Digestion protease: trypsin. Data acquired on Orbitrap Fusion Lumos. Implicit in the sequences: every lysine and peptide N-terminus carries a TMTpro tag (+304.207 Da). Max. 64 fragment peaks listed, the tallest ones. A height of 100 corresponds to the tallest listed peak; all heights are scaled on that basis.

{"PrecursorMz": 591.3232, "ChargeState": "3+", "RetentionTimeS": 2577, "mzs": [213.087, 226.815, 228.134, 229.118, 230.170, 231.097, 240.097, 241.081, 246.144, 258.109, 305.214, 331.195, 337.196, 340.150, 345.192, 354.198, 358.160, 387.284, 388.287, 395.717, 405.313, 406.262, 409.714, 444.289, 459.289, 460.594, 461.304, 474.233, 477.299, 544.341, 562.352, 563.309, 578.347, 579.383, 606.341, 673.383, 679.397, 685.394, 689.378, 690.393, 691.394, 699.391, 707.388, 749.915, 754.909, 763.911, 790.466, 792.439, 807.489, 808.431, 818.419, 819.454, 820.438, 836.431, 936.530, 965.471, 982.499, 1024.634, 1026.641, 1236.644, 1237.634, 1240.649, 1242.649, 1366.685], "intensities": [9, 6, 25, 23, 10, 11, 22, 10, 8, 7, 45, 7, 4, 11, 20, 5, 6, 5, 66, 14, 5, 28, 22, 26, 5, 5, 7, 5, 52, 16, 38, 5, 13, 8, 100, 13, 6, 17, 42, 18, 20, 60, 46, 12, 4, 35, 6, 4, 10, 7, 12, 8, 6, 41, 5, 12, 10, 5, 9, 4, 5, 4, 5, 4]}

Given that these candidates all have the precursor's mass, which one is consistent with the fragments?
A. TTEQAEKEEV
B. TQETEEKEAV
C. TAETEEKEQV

TAETEEKEQV, choice C.

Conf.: secure
Peak identities: 606.341 is b3, 699.391 is b7++, 477.299 is b2, 707.388 is b4, 305.214 is intact tag, 689.378 is b4-H2O, 836.431 is b5, 562.352 is int. EK, 763.911 is b8++, 406.262 is b1, 228.134 is y2-H2O, 229.118 is y2-NH3, 240.097 is int. EQ-H2O, 691.394 is int. EEK, 544.341 is int. EK-H2O, 578.347 is a3, 673.383 is int. EEK-H2O, 965.471 is b6, 818.419 is b5-H2O, 231.097 is int. ET, 807.489 is y4, 213.087 is int. ET-H2O, 246.144 is y2, 819.454 is int. EKEQ, 808.431 is a5, 258.109 is int. EQ, 679.397 is a4, 820.438 is int. EEKE, 358.160 is y3-NH3, 790.466 is y4-NH3, 936.530 is y5, 459.289 is b2-H2O, 754.909 is b8-H2O++, 792.439 is int. TEEK